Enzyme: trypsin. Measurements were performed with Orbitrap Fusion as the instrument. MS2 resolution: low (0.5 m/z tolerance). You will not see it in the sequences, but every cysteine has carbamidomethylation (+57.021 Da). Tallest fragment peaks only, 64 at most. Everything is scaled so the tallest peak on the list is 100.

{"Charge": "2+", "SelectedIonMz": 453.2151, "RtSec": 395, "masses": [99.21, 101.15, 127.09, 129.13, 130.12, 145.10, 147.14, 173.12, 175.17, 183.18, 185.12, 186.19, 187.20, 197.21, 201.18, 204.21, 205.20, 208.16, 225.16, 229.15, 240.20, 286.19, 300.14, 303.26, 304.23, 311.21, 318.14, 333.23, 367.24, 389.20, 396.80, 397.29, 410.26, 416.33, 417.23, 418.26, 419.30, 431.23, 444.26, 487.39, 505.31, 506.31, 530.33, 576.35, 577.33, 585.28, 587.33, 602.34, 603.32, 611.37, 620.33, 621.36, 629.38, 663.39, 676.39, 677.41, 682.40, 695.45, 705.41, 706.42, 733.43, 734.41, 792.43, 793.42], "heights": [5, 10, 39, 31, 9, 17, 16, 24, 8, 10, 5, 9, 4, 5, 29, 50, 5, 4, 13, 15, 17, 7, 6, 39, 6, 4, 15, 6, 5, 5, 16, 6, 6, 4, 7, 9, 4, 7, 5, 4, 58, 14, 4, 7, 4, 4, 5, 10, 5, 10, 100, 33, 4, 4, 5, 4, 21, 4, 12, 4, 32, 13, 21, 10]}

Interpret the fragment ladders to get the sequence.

Precursor (2+) at m/z 453.2151: neutral mass 904.416 Da.

y series (read from the C-terminus; start 19.018, water plus a proton):
y1 147.14: +128.12 = K/Q
y2 204.21: +57.07 = G
y3 303.26: +99.05 = V
y4 418.26: +115.00 = D
y5 505.31: +87.05 = S
y6 620.33: +115.02 = D
y7 733.43: +113.10 = L/I
MH+ - last y ion: 171.99 = a gap that could be A + T, or D + G

Partial sequence: [171.99]LDSDVG(K/Q). L stands for leucine or isoleucine, which have the same mass.

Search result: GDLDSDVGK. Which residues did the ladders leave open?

GD weighs 172.048, for the gap of 171.99.
Whole peptide: calculated 904.414 Da, measured 904.416.

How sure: confident, 99%
Annotated peaks: 147.14 y1, 204.21 y2, 303.26 y3, 418.26 y4, 505.31 y5, 620.33 y6, 733.43 y7, 367.24 y7^2, 173.12 b2, 129.13 y1-H2O, 186.19 y2-H2O, 487.39 y5-H2O, 602.34 y6-H2O, 585.28 b6-H2O, 145.10 a2, 444.26 precursor-H2O^2, 506.31 y5 isotope, 621.36 y6 isotope, 734.41 y7 isotope